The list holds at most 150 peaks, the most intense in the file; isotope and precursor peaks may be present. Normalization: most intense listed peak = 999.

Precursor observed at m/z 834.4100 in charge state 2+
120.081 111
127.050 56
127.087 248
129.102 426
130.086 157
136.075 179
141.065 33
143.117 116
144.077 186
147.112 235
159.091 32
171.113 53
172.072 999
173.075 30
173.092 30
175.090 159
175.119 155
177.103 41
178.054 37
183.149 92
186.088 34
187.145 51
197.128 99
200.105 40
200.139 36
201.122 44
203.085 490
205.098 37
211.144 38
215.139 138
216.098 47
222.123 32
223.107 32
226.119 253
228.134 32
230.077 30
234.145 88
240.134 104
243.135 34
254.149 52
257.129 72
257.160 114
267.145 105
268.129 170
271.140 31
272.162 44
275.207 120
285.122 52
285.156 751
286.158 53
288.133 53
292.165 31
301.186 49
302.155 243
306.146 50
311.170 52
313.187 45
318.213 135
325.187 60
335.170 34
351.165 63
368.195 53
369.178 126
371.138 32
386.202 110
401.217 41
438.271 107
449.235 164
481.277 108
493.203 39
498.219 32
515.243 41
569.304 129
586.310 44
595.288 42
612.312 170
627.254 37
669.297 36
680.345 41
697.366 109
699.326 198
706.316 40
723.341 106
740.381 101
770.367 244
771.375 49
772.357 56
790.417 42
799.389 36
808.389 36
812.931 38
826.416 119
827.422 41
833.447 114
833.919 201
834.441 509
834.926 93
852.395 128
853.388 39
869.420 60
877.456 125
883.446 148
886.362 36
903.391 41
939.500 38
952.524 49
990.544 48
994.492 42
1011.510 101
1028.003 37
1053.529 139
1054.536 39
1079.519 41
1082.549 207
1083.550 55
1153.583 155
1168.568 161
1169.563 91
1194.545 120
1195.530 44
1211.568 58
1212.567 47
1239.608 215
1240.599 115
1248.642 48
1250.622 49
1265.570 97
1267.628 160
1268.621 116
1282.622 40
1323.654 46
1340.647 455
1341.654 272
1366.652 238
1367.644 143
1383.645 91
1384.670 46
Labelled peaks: no assignments
Peptide matches: no peptide assigned

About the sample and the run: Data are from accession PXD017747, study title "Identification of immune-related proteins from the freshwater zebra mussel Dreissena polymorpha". The sample was sourced from Dreissena polymorpha. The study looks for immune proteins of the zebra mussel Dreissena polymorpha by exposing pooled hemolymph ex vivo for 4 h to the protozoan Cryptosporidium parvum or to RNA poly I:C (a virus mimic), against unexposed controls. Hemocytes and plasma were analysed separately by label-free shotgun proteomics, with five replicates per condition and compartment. Enzyme used for proteolysis: trypsin. Acquired on Q Exactive HF.